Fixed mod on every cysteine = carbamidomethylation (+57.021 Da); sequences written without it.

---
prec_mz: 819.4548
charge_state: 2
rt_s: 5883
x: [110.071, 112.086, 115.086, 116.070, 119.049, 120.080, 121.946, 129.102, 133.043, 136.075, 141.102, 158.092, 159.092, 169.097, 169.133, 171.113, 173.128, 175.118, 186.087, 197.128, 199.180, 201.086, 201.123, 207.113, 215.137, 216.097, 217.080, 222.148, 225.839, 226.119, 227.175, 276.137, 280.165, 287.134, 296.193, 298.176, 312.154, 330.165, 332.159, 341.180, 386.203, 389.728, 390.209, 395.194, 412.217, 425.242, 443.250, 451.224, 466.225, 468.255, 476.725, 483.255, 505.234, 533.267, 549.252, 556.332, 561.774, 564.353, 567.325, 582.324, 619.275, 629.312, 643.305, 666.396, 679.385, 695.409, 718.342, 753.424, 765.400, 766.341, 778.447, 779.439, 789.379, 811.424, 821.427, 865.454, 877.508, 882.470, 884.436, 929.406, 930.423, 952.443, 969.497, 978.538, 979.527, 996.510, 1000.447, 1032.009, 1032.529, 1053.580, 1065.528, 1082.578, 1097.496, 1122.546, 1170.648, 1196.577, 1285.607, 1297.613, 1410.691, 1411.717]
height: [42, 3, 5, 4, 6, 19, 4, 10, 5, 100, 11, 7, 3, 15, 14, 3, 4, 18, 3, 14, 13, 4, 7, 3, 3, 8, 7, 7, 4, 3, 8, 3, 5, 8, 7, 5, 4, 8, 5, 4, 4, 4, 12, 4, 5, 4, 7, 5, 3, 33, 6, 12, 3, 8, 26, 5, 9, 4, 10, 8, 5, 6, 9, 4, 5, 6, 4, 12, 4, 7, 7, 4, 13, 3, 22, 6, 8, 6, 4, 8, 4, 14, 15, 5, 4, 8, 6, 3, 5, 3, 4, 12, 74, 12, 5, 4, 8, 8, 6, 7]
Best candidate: LISEILSESVVPD[-18.0106]VR
Probability correct: 0.85
Molecular formula: C73H124N18O24; Theoretical neutral mass: 1636.9036 Da; Mass error: -5.2 ppm; Explained intensity: 20%; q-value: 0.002; Protein: SWI/SNF-related matrix-associated actin-dependent regulator of chromatin subfamily E member 1 (SMARCE1, Q969G3); Protein's organism: Homo sapiens
Interpreted peaks: {"y4": 468.255, "y1": 175.118, "y9": 969.497, "a2": 199.180, "y7": 753.424, "y10": 1082.578, "y5": 567.325, "ISE internal": 330.165, "b2": 227.175, "b3-H2O": 296.193, "b4": 443.250, "y1-NH3": 158.092, "y8": 882.470, "b5": 556.332, "y4-NH3": 451.224, "b11": 1170.648, "y6": 666.396, "b4-H2O": 425.242, "ISE-H2O internal": 312.154, "imm. R-NH3": 112.086, "b10-H2O": 1053.580}

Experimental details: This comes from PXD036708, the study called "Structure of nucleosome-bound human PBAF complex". The sample under study is from Homo sapiens. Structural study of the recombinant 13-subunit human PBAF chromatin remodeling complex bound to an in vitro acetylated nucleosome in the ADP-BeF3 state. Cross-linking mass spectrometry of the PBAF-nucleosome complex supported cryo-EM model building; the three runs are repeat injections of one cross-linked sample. Conditions of this sample: strain: Expi293F; material: purified recombinant PBAF complex bound to acetylated nucleosome; treatment: DSS cross-linking with ADP-BeF3. For digestion, trypsin was used. Tandem mass spectra were obtained on Q Exactive by means of HCD fragmentation.